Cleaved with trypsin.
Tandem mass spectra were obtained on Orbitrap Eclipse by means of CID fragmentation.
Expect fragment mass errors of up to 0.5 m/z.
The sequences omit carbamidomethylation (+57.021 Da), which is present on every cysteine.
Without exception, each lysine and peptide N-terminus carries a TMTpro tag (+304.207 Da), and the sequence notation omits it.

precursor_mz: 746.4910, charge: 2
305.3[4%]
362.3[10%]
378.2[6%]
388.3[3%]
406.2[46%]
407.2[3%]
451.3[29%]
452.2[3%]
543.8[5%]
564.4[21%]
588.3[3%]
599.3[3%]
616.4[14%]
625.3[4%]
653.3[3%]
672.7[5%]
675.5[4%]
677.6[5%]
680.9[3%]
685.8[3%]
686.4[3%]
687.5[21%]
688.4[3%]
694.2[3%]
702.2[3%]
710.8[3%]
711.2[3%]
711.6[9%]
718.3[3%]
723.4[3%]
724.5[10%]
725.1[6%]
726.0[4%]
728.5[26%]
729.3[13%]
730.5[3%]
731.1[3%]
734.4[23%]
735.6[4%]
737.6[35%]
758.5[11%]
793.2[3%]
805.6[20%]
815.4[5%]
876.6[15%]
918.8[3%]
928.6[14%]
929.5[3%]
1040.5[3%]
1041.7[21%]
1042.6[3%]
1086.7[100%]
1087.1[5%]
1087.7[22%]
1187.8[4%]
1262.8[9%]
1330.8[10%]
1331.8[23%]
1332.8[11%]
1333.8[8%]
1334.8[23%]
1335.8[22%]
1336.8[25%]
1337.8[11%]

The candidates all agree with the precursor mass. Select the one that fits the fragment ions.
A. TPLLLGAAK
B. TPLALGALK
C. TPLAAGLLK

Answer: C, TPLAAGLLK. Count of matched b and y ions: 8 for A, 11 for B and 15 for C.

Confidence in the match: 99%
Peak annotations:
a1: 378.2
b1: 406.2
b1 isotope: 407.2
y1: 451.3
y1 isotope: 452.2
y8^2+: 543.8
y2: 564.4
b3-NH3: 599.3
b3: 616.4
b4: 687.5
b4 isotope: 688.4
y4: 734.4
y4 isotope: 735.6
prec-H2O^2+: 737.6
b5: 758.5
y5: 805.6
b6: 815.4
y6: 876.6
b7: 928.6
b7 isotope: 929.5
b8: 1041.7
b8 isotope: 1042.6
y8: 1086.7